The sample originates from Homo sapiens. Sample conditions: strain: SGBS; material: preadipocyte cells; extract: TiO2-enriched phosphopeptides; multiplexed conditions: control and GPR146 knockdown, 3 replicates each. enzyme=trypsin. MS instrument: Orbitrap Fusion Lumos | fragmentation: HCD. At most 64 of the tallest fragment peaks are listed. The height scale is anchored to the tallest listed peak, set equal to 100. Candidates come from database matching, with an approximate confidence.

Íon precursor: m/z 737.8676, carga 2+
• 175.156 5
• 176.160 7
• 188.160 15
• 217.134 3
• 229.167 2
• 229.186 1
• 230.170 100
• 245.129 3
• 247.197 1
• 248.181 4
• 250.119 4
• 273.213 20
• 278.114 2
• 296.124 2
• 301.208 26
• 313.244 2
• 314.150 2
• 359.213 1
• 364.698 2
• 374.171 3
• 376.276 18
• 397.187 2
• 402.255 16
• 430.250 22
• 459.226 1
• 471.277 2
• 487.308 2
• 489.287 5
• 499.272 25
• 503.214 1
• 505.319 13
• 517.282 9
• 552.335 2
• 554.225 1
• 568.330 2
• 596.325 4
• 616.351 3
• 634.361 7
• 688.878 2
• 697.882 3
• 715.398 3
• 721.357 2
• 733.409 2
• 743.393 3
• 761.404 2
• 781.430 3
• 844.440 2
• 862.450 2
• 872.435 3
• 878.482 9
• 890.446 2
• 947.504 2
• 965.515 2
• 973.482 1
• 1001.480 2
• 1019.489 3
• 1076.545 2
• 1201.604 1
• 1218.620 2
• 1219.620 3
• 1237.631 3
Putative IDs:
- (tmt)-AES(ph)PFEEK(tmt), 99%
PTMs: a TMT 6/10/11-plex tag on the N-terminus, phosphorylation on S3 and a TMT 6/10/11-plex tag on K8; Molecular formula: C57[13C]8H102N11[15N]2O23P; Bonds covered: 7 of 7; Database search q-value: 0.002; Termini: one end was not made by the enzyme; Order not shown by the fragments: none
Explained peaks:
376.276	y1
505.319	y2
634.361	y3
781.430	y4
878.482	y5
301.208	b1
430.250	b2
487.308	y2-18
616.351	y3-18
947.504	y6-98
1076.545	y7-98
499.272	b3-98
596.325	b4-98
743.393	b5-98
872.435	b6-98
1001.480	b7-98
273.213	a1
402.255	a2
688.878	p-98(2+)
217.134	internal-PF-28
245.129	internal-PF
374.171	internal-PFE
503.214	internal-PFEE
230.170	intact tag